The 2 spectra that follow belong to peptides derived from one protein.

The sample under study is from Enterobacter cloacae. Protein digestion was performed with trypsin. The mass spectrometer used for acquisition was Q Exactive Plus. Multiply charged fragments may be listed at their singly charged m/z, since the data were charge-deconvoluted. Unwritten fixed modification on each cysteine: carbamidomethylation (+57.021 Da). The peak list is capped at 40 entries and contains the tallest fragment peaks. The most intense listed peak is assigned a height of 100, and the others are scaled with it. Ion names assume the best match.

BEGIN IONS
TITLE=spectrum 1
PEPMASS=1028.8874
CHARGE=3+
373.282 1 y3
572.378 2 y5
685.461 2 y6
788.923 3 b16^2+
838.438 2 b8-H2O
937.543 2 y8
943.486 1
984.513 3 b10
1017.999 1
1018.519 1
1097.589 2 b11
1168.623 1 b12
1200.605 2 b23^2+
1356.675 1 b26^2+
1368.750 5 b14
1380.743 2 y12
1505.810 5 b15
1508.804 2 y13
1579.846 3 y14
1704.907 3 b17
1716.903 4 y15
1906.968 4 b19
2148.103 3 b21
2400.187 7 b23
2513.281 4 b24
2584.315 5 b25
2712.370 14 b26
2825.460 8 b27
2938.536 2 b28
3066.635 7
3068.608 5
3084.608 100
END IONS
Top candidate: RIEAVTGEGAIASLHAQSDQLHDIAQLLK
Assignment confidence: high
Other possibilities: none in contention

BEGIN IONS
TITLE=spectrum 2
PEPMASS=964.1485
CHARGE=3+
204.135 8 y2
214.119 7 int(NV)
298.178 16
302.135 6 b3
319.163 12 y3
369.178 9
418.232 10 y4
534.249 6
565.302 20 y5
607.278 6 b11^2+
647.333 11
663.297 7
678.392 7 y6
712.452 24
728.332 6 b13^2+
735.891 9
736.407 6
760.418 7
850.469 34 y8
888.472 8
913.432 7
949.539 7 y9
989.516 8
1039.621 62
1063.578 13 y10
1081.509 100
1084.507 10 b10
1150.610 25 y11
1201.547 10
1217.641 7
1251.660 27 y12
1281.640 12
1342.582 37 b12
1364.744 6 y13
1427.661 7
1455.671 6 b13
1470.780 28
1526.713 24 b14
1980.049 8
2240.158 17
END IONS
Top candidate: VDSASEFKGYEELALTSNVTALFVDGK
Assignment confidence: high
Other possibilities: none in contention

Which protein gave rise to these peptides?
Alanine--tRNA ligase (alaS, A0A7H8UDQ4).

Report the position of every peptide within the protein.
VDSASEFKGYEELALTSNVTALFVDGK (452-478), RIEAVTGEGAIASLHAQSDQLHDIAQLLK (694-722).

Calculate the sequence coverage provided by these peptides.
Coverage = 56/875 residues = 6%.